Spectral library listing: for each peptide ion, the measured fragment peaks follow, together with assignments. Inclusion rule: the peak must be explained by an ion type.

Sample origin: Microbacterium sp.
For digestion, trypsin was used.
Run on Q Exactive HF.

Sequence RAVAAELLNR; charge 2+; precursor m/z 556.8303
84.045: 15 [Imm-E-18], 86.097: 100 [Imm-L/I], 112.087: 15 [Imm-R-17], 157.110: 25 [y1-18], 158.093: 8 [y1-17], 175.119: 73 [y1], 211.119: 4 [b2-17], 242.150: 14 [internal AVA], 272.136: 5 [y2-17], 313.186: 7 [internal AVAA]
515.329: 7 [y4], 548.317: 7 [p-17^2], 598.329: 20 [b6], 711.413: 15 [b7], 824.502: 17 [b8], 885.520: 6 [y8], 938.551: 12 [b9], 956.557: 17 [y9]
Est. probability: 99%